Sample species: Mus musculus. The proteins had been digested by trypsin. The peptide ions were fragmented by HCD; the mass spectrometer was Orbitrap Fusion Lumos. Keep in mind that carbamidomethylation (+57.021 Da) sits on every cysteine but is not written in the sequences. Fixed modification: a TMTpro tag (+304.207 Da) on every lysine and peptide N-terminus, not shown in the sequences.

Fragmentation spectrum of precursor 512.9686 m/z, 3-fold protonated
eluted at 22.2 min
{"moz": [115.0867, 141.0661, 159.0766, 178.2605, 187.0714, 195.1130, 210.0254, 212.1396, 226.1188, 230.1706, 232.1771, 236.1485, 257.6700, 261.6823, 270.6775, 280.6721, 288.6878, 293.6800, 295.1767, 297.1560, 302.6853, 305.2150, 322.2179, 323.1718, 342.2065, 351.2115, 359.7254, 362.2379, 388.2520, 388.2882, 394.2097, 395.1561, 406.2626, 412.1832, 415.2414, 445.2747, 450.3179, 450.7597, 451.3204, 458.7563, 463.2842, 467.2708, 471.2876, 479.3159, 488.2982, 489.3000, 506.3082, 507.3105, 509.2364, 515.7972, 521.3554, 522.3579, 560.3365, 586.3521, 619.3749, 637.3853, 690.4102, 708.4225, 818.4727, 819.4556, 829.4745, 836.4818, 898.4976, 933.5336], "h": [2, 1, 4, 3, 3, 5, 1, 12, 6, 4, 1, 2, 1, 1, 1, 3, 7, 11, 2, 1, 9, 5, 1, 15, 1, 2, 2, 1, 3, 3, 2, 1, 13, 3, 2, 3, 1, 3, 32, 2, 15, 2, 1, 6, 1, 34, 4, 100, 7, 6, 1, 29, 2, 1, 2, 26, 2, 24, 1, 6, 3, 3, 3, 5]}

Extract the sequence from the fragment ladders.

The precursor m/z of 512.9686 at charge 3+ translates to a neutral mass of 1535.884 Da.

From the C-terminus, the y series, with water plus one proton (19.018) as its origin:
y1 451.3204: +432.3026 = K(+304.21)
y2 522.3579: +71.0375 = A
y3 637.3853: +115.0274 = D
y4 708.4225: +71.0372 = A
y5 836.4818: +128.0593 = Q
y6 933.5336: +97.0518 = P
Remaining mass between the last y ion and MH+: 603.36 = a gap that could be L/I + W, after taking off the terminal +304.21

Stepping through the b ions from the N-terminus, beginning from a proton (1.007):
b1 406.2626: +405.2553 = T with the terminal +304.21
b2 507.3105: +101.0479 = T
b ion 829.4745: +322.1640 = a gap of unknown composition

From b 507.3105, y 933.5336 and the neutral mass: 97.05 = P

The spectrum matches TTPPQADAK, whose calculated mass is 1535.880 Da.

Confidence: 99%
Fragment annotation: internal AD-28 at 159.08; internal AD at 187.07; internal PP at 195.11; internal PQ at 226.12; y2^2+ at 261.68; internal PQA at 297.16; cleaved tag at 305.22; internal PPQ at 323.17; internal PPQA at 394.21; b1 at 406.26; internal PQAD at 412.18; y1 at 451.32; y6-17^2+ at 458.76; y6^2+ at 467.27; a2 at 479.32; b2-18 at 489.30; b2 at 507.31; internal PPQAD at 509.24; y7^2+ at 515.80; y2 at 522.36; b3-18 at 586.35; y3-18 at 619.37; y3 at 637.39; y4-18 at 690.41; y4 at 708.42; y5-18 at 818.47; y5-17 at 819.46; b5 at 829.47; y5 at 836.48; y6 at 933.53